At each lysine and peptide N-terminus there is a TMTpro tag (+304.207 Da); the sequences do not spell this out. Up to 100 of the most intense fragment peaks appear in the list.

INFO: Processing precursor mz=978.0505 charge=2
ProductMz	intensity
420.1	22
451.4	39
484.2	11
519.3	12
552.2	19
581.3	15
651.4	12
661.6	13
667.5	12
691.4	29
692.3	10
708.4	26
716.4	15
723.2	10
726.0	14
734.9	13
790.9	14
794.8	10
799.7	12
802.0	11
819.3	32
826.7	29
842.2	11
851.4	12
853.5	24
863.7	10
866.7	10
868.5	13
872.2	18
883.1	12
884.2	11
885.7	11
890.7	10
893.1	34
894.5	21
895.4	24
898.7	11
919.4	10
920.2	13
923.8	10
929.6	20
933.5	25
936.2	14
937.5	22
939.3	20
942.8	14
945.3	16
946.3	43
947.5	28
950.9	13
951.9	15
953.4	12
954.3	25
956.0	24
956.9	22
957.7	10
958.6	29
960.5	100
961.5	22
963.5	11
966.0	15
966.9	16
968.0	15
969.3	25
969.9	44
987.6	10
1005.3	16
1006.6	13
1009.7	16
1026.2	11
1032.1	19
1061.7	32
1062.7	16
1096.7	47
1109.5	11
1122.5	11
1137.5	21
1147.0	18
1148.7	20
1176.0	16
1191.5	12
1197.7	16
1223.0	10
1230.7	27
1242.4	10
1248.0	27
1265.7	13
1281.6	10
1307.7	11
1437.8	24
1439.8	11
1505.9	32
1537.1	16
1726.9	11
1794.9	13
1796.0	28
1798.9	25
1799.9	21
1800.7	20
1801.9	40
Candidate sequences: {"DVTAQLESVQEK": "good"}
Elemental formula: C72[13C]14H145N17[15N]4O29; Precursor error: -0.2 ppm; Matched intensity: 19%; Backbone bonds with an ion: 8 of 11; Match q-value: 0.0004; Protein match: Hyaluronan mediated motility receptor (Hmmr, Q00547); Taxon: Mus musculus; Precursor neutral mass: 1954.086 Da; Order not fixed by the main ion series: T3-A4, L6-E7, Q10-E11
Assignments:
451.4  y1
708.4  y3
894.5  y5
420.1  b1
519.3  b2
691.4  b4
819.3  b5
1061.7  b7
1148.7  b8
1006.6  y6-NH3
1230.7  b9-NH3
969.3  precursor-H2O(2+)
969.9  precursor-NH3(2+)
692.3  b4 iso1
1062.7  b7 iso1

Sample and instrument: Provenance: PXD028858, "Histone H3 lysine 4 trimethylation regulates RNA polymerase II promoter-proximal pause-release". Species: Mus musculus. Experimental condition: strain: E14 embryonic stem cells, DPY30-mAID; material: cells; extract: immunoprecipitate; mixed conditions: vehicle (DMSO) 0 h and auxin 8 h; anti-RNA polymerase II and IgG control pull-downs. Digestion: trypsin. Note that the data were acquired on Orbitrap Fusion Lumos with CID fragmentation. MS2 resolution: low (0.5 m/z tolerance).